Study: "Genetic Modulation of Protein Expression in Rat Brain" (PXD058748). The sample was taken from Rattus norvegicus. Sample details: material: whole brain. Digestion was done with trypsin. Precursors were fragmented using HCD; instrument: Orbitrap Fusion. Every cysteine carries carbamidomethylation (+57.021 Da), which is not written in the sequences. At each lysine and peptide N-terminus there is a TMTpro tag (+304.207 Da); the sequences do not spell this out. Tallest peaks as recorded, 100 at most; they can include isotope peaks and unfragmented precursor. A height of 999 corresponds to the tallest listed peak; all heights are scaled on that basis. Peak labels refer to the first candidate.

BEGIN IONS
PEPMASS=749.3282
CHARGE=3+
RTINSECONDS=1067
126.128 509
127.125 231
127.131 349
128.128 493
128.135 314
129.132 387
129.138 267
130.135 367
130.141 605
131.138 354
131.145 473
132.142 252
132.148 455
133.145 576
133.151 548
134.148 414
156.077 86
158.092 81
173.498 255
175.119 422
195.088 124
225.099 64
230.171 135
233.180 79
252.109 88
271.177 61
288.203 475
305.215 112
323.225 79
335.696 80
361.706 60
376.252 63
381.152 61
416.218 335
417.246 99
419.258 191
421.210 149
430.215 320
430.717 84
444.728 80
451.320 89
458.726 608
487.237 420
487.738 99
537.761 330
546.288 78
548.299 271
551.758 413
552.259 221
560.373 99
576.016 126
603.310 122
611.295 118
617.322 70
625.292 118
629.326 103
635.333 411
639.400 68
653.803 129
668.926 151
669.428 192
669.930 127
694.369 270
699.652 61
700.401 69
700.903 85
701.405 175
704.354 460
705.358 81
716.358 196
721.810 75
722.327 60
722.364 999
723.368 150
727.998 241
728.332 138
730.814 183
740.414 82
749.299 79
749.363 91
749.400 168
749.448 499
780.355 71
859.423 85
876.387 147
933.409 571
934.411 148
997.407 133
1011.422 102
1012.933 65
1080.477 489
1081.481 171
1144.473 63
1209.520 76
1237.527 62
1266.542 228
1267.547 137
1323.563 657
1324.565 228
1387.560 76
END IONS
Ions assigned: 175.12: y1 +R, 288.20: y2 +L, 417.25: y3 +E, 546.29: y4 +E, 780.36: y6 +SM(ox), 997.41: y8 +GC, 1144.47: y9 +F, 1387.56: y12 +GGE, 419.26: b1 +N, 548.30: b2 +E, 635.33: b3 +S, 722.36: b4 +S, 859.42: b5 +H, 430.22: b5++, 458.73: b6++ +G, 487.24: b7++ +G, 551.76: b8++ +E, 625.29: b9++ +F, 653.80: b10++ +G, 158.09: y1-NH3, 271.18: y2-NH3, 629.33: y5-CH4SO, 716.36: y6-CH4SO, 876.39: y7-CH4SO, 933.41: y8-CH4SO, 1080.48: y9-CH4SO, 1209.52: y10-CH4SO, 1266.54: y11-CH4SO, 1323.56: y12-CH4SO, 617.32: b3-H2O, 704.35: b4-H2O, 421.21: b5-H2O++, 694.37: a4, 728.00: parent-CH4SO+++, 195.09: internal-HG, 225.10: internal-SH, 252.11: internal-HGG, 381.15: internal-HGGE, 305.22: whole tag, 126.13: tag reporter, 127.13: tag reporter, 127.13: tag reporter, 128.13: tag reporter, 128.14: tag reporter, 129.13: tag reporter, 129.14: tag reporter, 130.14: tag reporter, 130.14: tag reporter, 131.14: tag reporter, 131.15: tag reporter, 132.14: tag reporter, 132.15: tag reporter, 133.15: tag reporter, 133.15: tag reporter, 134.15: tag reporter, 430.72: b5++ isotope, 487.74: b7++ isotope, 552.26: b8++ isotope, 705.36: b4-H2O isotope, 723.37: b4 isotope, 728.33: parent-CH4SO+++ isotope, 934.41: y8-CH4SO isotope, 1081.48: y9-CH4SO isotope, 1267.55: y11-CH4SO isotope, 1324.57: y12-CH4SO isotope
Best match: NESSHGGEFGCSM(ox)EELR
Chance of being right: 99%
PTMs: oxidation on M13
Theoretical neutral mass: 2244.9700 Da
Precursor error: -3.2 ppm
Intensity explained: 80%
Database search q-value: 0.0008
Taxon: Rattus norvegicus
Measured neutral mass: 2244.963 Da
Residues whose order the peaks leave open: S12-M13